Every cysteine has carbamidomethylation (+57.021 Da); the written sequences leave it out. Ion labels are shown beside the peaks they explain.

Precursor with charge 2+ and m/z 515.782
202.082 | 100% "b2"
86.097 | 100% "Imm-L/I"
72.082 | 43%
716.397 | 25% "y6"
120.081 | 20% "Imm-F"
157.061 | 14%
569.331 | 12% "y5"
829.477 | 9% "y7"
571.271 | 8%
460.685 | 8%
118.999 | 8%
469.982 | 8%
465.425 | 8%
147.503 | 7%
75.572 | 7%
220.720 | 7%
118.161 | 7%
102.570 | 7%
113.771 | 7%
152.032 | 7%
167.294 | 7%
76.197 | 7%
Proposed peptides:
- SNIFSSPIR[Label:13C(6)15N(4)], more likely than not, 70%
- none of these, less likely, 30%
Precursor neutral mass: 1029.549 Da

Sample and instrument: Enzyme used for proteolysis: trypsin. The data come from Q Exactive Plus. The peak lists were processed by MaxQuant, which moves fragments of known charge to their 1+ m/z.